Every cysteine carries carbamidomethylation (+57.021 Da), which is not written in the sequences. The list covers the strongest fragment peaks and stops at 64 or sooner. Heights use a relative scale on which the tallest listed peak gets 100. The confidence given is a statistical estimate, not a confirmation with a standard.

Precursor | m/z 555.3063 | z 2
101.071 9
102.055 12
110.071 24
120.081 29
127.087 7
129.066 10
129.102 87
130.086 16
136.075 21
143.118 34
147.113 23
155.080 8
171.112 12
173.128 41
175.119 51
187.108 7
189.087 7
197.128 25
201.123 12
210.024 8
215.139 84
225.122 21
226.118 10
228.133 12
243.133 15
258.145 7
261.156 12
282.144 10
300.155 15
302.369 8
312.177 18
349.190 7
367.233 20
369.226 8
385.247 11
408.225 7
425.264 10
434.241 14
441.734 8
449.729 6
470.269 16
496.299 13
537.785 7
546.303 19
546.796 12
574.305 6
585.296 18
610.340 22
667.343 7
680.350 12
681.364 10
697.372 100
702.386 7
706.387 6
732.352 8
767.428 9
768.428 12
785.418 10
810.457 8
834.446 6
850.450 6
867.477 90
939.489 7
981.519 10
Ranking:
1. EIGISNALHR: secure
PTMs: none; Explained intensity: 59%; Neutral mass: 1108.598 Da; Order taken from the database: E1-I2
Marked peaks: 175.12 is y1+ +R, 312.18 is y2+ +H, 425.26 is y3+ +L, 496.30 is y4+ +A, 610.34 is y5+ +N, 697.37 is y6+ +S, 349.19 is y6++, 810.46 is y7+ +I, 867.48 is y8+ +G, 434.24 is y8++, 243.13 is b2+ +EI, 300.16 is b3+ +G, 680.35 is y6-NH3+, 850.45 is y8-NH3+, 225.12 is b2-H2O+, 282.14 is b3-H2O+, 667.34 is b7-H2O+, 102.06 is a1+, 215.14 is a2+, 546.30 is p-H2O++, 546.80 is p-NH3++, 143.12 is int. IG-CO, 171.11 is int. IG, 173.13 is int. IS-CO, 201.12 is int. IS, 258.15 is int. GIS, 110.07 is imm H, 681.36 is y6-NH3+ iso1

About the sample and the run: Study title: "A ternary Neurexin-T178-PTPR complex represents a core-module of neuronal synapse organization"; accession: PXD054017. The study covers Mus musculus and Rattus norvegicus. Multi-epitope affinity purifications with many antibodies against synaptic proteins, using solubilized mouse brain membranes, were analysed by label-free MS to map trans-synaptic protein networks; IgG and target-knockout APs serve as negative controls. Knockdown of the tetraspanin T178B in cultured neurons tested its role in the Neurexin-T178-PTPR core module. Recorded for this sample: material: brain membrane fraction; treatment: none (input membranes); method: Q Exactive HF-X, HCD top25. Digestion was done with trypsin. These are HCD spectra.